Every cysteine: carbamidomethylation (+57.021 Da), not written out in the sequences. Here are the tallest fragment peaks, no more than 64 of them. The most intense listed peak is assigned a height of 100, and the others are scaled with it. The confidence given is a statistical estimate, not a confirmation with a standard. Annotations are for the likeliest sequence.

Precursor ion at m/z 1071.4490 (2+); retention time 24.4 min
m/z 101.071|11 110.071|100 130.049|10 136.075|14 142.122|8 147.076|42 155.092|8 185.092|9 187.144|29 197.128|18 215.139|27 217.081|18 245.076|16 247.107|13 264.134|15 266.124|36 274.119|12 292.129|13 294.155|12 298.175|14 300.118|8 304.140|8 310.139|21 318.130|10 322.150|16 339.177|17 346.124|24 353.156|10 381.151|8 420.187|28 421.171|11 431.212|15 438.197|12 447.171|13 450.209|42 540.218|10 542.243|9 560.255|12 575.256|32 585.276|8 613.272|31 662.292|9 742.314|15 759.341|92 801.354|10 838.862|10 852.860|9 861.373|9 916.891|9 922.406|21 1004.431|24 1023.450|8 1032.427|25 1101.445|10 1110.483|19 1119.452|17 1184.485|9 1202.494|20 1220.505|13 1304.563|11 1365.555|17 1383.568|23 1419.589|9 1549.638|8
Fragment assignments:
147.076: y1 +Q
310.139: y2 +Y
438.197: y3 +Q
575.256: y4 +H
662.292: y5 +S
759.341: y6 +P
922.406: y7 +Y
1023.450: y8 +T
1110.483: y9 +S
1304.563: y11 +GH
1419.589: y12 +D
215.139: b2 +LT
431.212: b4 +TD
560.255: b5 +E
1032.427: b9
1119.452: b10 +S
1220.505: b11 +T
1383.568: b12 +Y
852.860: b15++ +PSH
916.891: b16++ +Q
130.049: y1-NH3
292.129: y2-H2O
420.187: y3-H2O
421.171: y3-NH3
742.314: y6-NH3
197.128: b2-H2O
298.175: b3-H2O
542.243: b5-H2O
1101.445: b10-H2O
1202.494: b11-H2O
1365.555: b12-H2O
1549.638: b14-H2O
187.144: a2
1004.431: a9
185.092: internal PS
217.081: internal TD
245.076: internal DE
266.124: internal HQ
300.118: internal TTD-H2O
304.140: internal PSH-H2O
318.130: internal TTD
322.150: internal PSH
346.124: internal TDE
353.156: internal SHQ
447.171: internal TTDE
450.209: internal PSHQ
613.272: internal PSHQY
101.071: imm Q
110.071: imm H
136.075: imm Y
Leading candidate: LTTDEYDGHSTYPSHQYQ
Certainty: 0.99
Chemical formula: C93H128N24O35
Precursor error: -6.5 ppm
Explained intensity: 87%
Precursor neutral mass: 2140.883 Da
Order taken from the database: L1-T2, T3-D4, G8-H9

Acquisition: In terms of species, the sample is from Homo sapiens. Experimental condition: clinical group: histologically normal; time: adult; material: liver; extract: basic reversed-phase peptide fractionation; method: basic reversed-phase fractionation, LTQ Orbitrap Velos; fraction: 12. MS2 fragmentation method: HCD.